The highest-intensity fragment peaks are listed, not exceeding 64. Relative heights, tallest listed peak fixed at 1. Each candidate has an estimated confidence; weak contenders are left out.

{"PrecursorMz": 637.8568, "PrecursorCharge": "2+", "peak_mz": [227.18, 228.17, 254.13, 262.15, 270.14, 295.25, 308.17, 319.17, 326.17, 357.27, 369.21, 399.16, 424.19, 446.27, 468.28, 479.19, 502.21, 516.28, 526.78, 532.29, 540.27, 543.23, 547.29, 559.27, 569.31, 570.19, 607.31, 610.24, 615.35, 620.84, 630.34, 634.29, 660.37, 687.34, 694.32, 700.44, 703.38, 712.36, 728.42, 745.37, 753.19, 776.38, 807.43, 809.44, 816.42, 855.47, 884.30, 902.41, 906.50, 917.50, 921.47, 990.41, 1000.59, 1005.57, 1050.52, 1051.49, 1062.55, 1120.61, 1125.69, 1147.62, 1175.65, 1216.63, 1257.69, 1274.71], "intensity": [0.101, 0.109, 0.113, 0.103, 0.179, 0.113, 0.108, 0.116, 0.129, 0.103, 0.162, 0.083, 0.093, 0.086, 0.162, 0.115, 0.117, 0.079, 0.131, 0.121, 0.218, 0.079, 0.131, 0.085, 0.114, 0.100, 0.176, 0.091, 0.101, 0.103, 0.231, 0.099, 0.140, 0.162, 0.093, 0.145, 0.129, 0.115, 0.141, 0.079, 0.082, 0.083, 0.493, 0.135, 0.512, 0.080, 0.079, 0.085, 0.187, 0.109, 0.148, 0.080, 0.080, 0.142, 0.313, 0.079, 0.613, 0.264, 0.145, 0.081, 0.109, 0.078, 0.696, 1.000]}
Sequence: [+26.0157]-KDVVFLIDGSR (confidence 0.65)
Labelled peaks: 319.17 y3 | 369.21 b3 | 468.28 b4 | 547.29 y5 | 615.35 b5 | 660.37 y6 | 807.43 y7 | 906.50 y8 | 1005.57 y9 | 1120.61 y10 | 1274.71 prec

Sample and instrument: The sample was sourced from Mus musculus. The sample: material: sperm from caudal epididymis; time: 8 weeks old; multiplexed genotypes: Tmem232 knockout and wild type. Proteolysis was carried out with trypsin. These spectra were measured on timsTOF Pro. The peak lists were processed by MaxQuant, which moves fragments of known charge to their 1+ m/z.